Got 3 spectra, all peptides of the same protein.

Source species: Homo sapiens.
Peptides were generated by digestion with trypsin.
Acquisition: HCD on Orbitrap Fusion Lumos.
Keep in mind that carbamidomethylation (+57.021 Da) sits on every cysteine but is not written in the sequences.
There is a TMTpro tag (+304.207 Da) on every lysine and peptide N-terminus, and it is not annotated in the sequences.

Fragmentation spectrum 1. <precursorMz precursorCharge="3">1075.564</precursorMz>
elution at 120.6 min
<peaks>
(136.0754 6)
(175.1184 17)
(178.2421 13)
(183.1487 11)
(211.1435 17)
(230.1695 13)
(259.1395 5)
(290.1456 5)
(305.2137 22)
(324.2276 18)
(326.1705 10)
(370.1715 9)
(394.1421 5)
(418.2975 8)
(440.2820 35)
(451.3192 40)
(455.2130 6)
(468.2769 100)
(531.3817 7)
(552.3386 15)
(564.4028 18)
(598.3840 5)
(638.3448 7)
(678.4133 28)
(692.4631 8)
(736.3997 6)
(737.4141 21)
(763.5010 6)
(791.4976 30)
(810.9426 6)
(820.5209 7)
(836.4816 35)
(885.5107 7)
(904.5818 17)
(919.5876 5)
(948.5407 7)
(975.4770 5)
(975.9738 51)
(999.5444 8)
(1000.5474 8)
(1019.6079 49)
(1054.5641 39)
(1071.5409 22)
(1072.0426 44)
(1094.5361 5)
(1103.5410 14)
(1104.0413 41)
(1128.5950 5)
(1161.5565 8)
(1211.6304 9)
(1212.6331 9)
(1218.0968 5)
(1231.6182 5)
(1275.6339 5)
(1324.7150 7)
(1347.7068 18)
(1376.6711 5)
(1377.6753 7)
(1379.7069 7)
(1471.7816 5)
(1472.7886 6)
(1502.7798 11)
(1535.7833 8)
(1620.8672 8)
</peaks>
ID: YPLIIDPSGQATEFIM[+15.9949]NEYKDR [99%]
Peak assignments:
<peaks>
(136.0754 6) [Imm-Y]
(175.1184 17) [y1]
(178.2421 13) [none]
(183.1487 11) [none]
(211.1435 17) [none]
(230.1695 13) [none]
(259.1395 5) [none]
(290.1456 5) [y2]
(305.2137 22) [cleaved tag]
(324.2276 18) [internal-PLI]
(326.1705 10) [internal-IDP]
(370.1715 9) [internal-PSGQ]
(394.1421 5) [none]
(418.2975 8) [none]
(440.2820 35) [a1]
(451.3192 40) [none]
(455.2130 6) [none]
(468.2769 100) [b1]
(531.3817 7) [none]
(552.3386 15) [internal-PLIID]
(564.4028 18) [none]
(598.3840 5) [none]
(638.3448 7) [none]
(678.4133 28) [b3]
(692.4631 8) [none]
(736.3997 6) [none]
(737.4141 21) [none]
(763.5010 6) [a4]
(791.4976 30) [b4]
(810.9426 6) [none]
(820.5209 7) [none]
(836.4816 35) [none]
(885.5107 7) [y4]
(904.5818 17) [b5]
(919.5876 5) [none]
(948.5407 7) [none]
(975.4770 5) [none]
(975.9738 51) [none]
(999.5444 8) [none]
(1000.5474 8) [none]
(1019.6079 49) [b6]
(1054.5641 39) [none]
(1071.5409 22) [y16-64^2+]
(1072.0426 44) [y16-64^2+ 13C]
(1094.5361 5) [y16-18^2+]
(1103.5410 14) [y16^2+]
(1104.0413 41) [none]
(1128.5950 5) [y6]
(1161.5565 8) [none]
(1211.6304 9) [y7-64]
(1212.6331 9) [y7-64 13C]
(1218.0968 5) [none]
(1231.6182 5) [none]
(1275.6339 5) [y7]
(1324.7150 7) [y8-64]
(1347.7068 18) [none]
(1376.6711 5) [none]
(1377.6753 7) [none]
(1379.7069 7) [none]
(1471.7816 5) [y9-64]
(1472.7886 6) [y9-64 13C]
(1502.7798 11) [none]
(1535.7833 8) [y9]
(1620.8672 8) [none]
</peaks>

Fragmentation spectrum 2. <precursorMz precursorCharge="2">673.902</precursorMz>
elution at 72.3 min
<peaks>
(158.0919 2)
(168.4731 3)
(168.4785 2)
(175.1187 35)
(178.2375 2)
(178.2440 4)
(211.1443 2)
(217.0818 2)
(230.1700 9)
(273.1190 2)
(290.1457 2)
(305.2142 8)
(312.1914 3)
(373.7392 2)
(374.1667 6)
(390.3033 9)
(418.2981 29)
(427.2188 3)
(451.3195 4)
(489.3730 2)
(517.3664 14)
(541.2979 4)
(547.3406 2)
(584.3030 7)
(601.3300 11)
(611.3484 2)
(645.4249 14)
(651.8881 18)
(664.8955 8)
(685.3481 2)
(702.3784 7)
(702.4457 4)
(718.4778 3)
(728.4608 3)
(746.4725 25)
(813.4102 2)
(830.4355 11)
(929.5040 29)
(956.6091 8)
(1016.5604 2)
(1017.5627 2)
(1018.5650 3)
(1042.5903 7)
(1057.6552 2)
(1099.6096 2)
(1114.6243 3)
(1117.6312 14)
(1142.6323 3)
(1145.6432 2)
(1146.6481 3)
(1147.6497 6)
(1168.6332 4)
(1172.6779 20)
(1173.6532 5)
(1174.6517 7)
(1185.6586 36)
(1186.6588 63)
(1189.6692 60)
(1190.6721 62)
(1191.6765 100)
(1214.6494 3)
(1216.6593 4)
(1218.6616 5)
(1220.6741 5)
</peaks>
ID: LVQTPLTDR [99%]
Peak assignments:
<peaks>
(158.0919 2) [y1-17]
(168.4731 3) [none]
(168.4785 2) [none]
(175.1187 35) [y1]
(178.2375 2) [none]
(178.2440 4) [none]
(211.1443 2) [none]
(217.0818 2) [none]
(230.1700 9) [none]
(273.1190 2) [y2-17]
(290.1457 2) [y2]
(305.2142 8) [cleaved tag]
(312.1914 3) [internal-TPL]
(373.7392 2) [none]
(374.1667 6) [y3-17]
(390.3033 9) [a1]
(418.2981 29) [b1]
(427.2188 3) [internal-PLTD]
(451.3195 4) [none]
(489.3730 2) [a2]
(517.3664 14) [b2]
(541.2979 4) [none]
(547.3406 2) [none]
(584.3030 7) [y5-17]
(601.3300 11) [y5]
(611.3484 2) [none]
(645.4249 14) [b3]
(651.8881 18) [none]
(664.8955 8) [precursor-18^2+]
(685.3481 2) [y6-17]
(702.3784 7) [y6]
(702.4457 4) [none]
(718.4778 3) [a4]
(728.4608 3) [b4-18]
(746.4725 25) [b4]
(813.4102 2) [y7-17]
(830.4355 11) [y7]
(929.5040 29) [y8]
(956.6091 8) [b6]
(1016.5604 2) [none]
(1017.5627 2) [none]
(1018.5650 3) [none]
(1042.5903 7) [none]
(1057.6552 2) [b7]
(1099.6096 2) [none]
(1114.6243 3) [none]
(1117.6312 14) [none]
(1142.6323 3) [none]
(1145.6432 2) [none]
(1146.6481 3) [none]
(1147.6497 6) [none]
(1168.6332 4) [none]
(1172.6779 20) [b8]
(1173.6532 5) [none]
(1174.6517 7) [none]
(1185.6586 36) [none]
(1186.6588 63) [none]
(1189.6692 60) [none]
(1190.6721 62) [none]
(1191.6765 100) [none]
(1214.6494 3) [none]
(1216.6593 4) [none]
(1218.6616 5) [none]
(1220.6741 5) [none]
</peaks>

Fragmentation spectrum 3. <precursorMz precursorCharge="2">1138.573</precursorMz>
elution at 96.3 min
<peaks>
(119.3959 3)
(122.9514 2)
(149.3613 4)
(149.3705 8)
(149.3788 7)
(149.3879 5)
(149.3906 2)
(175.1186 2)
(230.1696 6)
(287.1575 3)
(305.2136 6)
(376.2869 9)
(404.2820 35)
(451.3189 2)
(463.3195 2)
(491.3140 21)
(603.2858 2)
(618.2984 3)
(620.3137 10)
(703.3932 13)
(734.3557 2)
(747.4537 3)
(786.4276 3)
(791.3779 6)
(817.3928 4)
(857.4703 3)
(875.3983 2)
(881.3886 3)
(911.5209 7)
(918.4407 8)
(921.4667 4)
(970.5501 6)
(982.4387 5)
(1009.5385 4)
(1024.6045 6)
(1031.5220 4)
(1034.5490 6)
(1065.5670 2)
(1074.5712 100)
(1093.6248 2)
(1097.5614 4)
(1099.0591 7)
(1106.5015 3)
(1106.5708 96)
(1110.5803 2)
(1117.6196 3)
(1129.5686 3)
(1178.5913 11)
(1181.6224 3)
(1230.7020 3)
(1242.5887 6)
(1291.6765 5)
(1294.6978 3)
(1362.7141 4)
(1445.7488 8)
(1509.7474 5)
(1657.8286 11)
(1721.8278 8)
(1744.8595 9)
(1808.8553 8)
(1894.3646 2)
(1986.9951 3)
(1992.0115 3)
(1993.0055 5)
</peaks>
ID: VSPDM[+15.9949]AIFITM[+15.9949]NPGYAGR [99%]
Peak assignments:
<peaks>
(119.3959 3) [none]
(122.9514 2) [none]
(149.3613 4) [none]
(149.3705 8) [none]
(149.3788 7) [none]
(149.3879 5) [none]
(149.3906 2) [none]
(175.1186 2) [y1]
(230.1696 6) [none]
(287.1575 3) [none]
(305.2136 6) [cleaved tag]
(376.2869 9) [a1]
(404.2820 35) [b1]
(451.3189 2) [none]
(463.3195 2) [a2]
(491.3140 21) [b2]
(603.2858 2) [y6-17]
(618.2984 3) [none]
(620.3137 10) [y6]
(703.3932 13) [b4]
(734.3557 2) [y7]
(747.4537 3) [none]
(786.4276 3) [b5-64]
(791.3779 6) [none]
(817.3928 4) [y8-64]
(857.4703 3) [b6-64]
(875.3983 2) [none]
(881.3886 3) [y8]
(911.5209 7) [none]
(918.4407 8) [y9-64]
(921.4667 4) [b6]
(970.5501 6) [b7-64]
(982.4387 5) [y9]
(1009.5385 4) [none]
(1024.6045 6) [none]
(1031.5220 4) [y10-64]
(1034.5490 6) [b7]
(1065.5670 2) [none]
(1074.5712 100) [none]
(1093.6248 2) [none]
(1097.5614 4) [none]
(1099.0591 7) [none]
(1106.5015 3) [none]
(1106.5708 96) [precursor-64^2+]
(1110.5803 2) [none]
(1117.6196 3) [b8-64]
(1129.5686 3) [precursor-18^2+]
(1178.5913 11) [y11-64]
(1181.6224 3) [b8]
(1230.7020 3) [b9-64]
(1242.5887 6) [y11]
(1291.6765 5) [y12-64]
(1294.6978 3) [b9]
(1362.7141 4) [y13-64]
(1445.7488 8) [none]
(1509.7474 5) [y14-64]
(1657.8286 11) [none]
(1721.8278 8) [y16-64]
(1744.8595 9) [none]
(1808.8553 8) [y17-64]
(1894.3646 2) [none]
(1986.9951 3) [none]
(1992.0115 3) [none]
(1993.0055 5) [none]
</peaks>

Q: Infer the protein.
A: Cytoplasmic dynein 1 heavy chain 1 (DYNC1H1, Q14204).